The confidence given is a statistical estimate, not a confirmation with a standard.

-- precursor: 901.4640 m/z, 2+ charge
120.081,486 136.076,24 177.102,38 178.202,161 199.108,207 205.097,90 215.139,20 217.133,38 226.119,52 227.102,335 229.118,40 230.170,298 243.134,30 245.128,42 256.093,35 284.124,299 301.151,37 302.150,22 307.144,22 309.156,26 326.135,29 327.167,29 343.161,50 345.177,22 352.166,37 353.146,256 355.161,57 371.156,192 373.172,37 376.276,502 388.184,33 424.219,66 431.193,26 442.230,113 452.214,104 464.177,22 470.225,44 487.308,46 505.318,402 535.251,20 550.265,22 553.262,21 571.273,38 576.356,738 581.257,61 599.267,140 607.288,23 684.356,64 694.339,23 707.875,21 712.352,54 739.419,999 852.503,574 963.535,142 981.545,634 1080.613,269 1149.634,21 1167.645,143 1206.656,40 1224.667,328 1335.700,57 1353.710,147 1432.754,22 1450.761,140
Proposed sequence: FGFPEGSVELYAEK[+229.1629]
Estimated probability: 99%
Modifications: a TMT 6/10/11-plex tag on K14
Formula: C82[13C]4H125N16[15N]O25
Theoretical neutral mass: 1800.9137 Da
Source protein: Small ribosomal subunit protein uS3 (Rps3, P62908)
Protein's organism: Mus musculus
Residues the ladder does not order: F1-G2
Peak annotations:
- imm F, 120.081
- imm Y, 136.076
- a2, 177.102
- internal PE-CO, 199.108
- b2, 205.097
- internal EL-CO, 215.139
- internal FP-CO, 217.133
- internal PE, 227.102
- internal VE, 229.118
- intact tag, 230.170
- internal EL, 243.134
- internal FP, 245.128
- internal PEG, 284.124
- internal GFP, 302.150
- b3, 352.166
- internal PEGS, 371.156
- internal EGSV, 373.172
- y1, 376.276
- internal GFPE, 431.193
- internal PEGSV, 470.225
- y2-H2O, 487.308
- y2, 505.318
- y3, 576.356
- internal PEGSVE, 599.267
- y4, 739.419
- y5, 852.503
- y6-H2O, 963.535
- y6, 981.545
- y7, 1080.613
- y8-H2O, 1149.634
- y8, 1167.645
- y9-H2O, 1206.656
- y9, 1224.667
- y10-H2O, 1335.700
- y10, 1353.710
- y11-H2O, 1432.754
- y11, 1450.761

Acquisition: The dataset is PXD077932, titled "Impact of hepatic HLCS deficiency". The biological source of the sample is Mus musculus. The sample: run type: fraction series; material: liver; genotype: Hlcs floxed; time: 24 h fasted; tmt mix: eGFP-injected control and iCre-injected Hlcs liver knockout; fraction: 15. Cleavage enzyme: trypsin. Recorded with HCD fragmentation (instrument: Orbitrap Fusion Lumos).